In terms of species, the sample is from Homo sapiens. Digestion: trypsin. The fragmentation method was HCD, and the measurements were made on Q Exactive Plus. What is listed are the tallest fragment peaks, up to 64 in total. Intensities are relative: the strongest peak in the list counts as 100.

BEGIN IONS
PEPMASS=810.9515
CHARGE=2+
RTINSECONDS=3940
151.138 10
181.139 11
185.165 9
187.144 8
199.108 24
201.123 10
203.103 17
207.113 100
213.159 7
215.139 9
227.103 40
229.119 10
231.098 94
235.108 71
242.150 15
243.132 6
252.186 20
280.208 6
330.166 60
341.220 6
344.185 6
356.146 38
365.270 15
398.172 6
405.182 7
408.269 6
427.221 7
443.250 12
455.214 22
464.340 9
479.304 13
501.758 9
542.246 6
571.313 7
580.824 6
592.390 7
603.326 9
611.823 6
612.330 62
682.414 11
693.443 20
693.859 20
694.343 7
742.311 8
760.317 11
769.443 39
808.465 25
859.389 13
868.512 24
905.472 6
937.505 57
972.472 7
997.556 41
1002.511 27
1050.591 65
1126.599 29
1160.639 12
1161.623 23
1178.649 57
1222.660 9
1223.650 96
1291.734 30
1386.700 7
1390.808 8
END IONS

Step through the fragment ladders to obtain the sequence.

Precursor m/z 810.9515 at 2+ works out to 1619.888 Da neutral mass.

The y series is read from the C-terminus and starts from water plus a proton (19.018):
y1 181.139: +162.121 = R(+6.02)
y2 280.208: +99.069 = V
y3 408.269: +128.061 = Q
y4 479.304: +71.035 = A
y5 592.390: +113.086 = L/I
y6 693.443: +101.053 = T
y7 808.465: +115.022 = D
y8 937.505: +129.040 = E
y9 1050.591: +113.086 = L/I
y10 1178.649: +128.058 = Q
y11 1291.734: +113.085 = L/I
y12 1390.808: +99.074 = V
Remaining mass between the last y ion and MH+: 230.09 = a gap that could be E + T

b ions: N-terminus first, starting mass one proton (1.007):
b2 231.098: +230.091 = a gap that could be E + T, or M + V
b3 330.166: +99.068 = V
b4 443.250: +113.084 = L/I
b5 571.313: +128.063 = Q

Putting the steps together: (230.091 Da)VLQLEDTLAQVR[Label:13C(6)]. This is not a full sequence. Mass does not tell L from I, so L stands for either.

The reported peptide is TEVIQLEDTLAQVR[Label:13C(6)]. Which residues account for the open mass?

230.091 = TE (calculated 230.090)
Its calculated mass is 1619.883 Da, and the precursor gives 1619.888.

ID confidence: 99%
Matched peaks: b2 (231.098), y9 (1050.591), b3 (330.166), y8 (937.505), y10 (1178.649), y11 (1291.734), y7 (808.465), y10-NH3 (1161.623), y6 (693.443), a2 (203.103), y4 (479.304), y10-H2O (1160.639), b4 (443.250), y1 (181.139), y12 (1390.808), y5 (592.390), b5 (571.313), internal VIQ (341.220), y3 (408.269), y10-H2O++ (580.824), y2 (280.208)